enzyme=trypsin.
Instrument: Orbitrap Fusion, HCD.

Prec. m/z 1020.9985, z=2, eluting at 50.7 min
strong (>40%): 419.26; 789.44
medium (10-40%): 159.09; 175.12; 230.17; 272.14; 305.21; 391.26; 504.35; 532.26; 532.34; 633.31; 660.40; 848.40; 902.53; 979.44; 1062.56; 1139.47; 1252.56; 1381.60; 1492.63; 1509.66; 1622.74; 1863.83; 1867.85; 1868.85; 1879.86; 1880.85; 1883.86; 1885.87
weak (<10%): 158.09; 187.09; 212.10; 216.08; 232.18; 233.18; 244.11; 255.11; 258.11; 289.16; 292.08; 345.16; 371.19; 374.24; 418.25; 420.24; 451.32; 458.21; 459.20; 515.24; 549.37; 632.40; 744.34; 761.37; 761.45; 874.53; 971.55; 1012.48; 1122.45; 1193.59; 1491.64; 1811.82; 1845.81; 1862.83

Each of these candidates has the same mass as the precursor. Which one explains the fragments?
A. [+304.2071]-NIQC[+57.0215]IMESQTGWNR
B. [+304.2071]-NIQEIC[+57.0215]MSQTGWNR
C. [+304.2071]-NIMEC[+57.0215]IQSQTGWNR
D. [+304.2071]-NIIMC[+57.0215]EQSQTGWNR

B, which is [+304.2071]-NIQEIC[+57.0215]MSQTGWNR. Matched b and y ions by option: 13 for A, 19 for B, 11 for C and 11 for D.

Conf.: 0.99
Labelled peaks:
  158.09 y1-NH3+
  159.09 imm(W)
  175.12 y1+
  244.11 int. GW
  258.11 int. QE
  272.14 y2-NH3+
  289.16 y2+
  292.08 int. C[+57.0215]M
  305.21 whole tag
  345.16 int. TGW
  371.19 int. IQE
  391.26 a1+
  419.26 b1+
  458.21 y3-NH3+
  459.20 int. TGWN
  504.35 a2+
  515.24 y4-NH3+
  532.26 y4+
  532.34 b2+
  632.40 a3+
  633.31 y5+
  660.40 b3+
  744.34 y6-NH3+
  761.37 y6+
  761.45 a4+
  789.44 b4+
  848.40 y7+
  874.53 a5+
  902.53 b5+
  979.44 y8+
  1012.48 parent-NH3++
  1062.56 b6+
  1122.45 y9-NH3+
  1139.47 y9+
  1193.59 b7+
  1252.56 y10+
  1381.60 y11+
  1491.64 y12-H2O+
  1492.63 y12-NH3+
  1509.66 y12+
  1622.74 y13+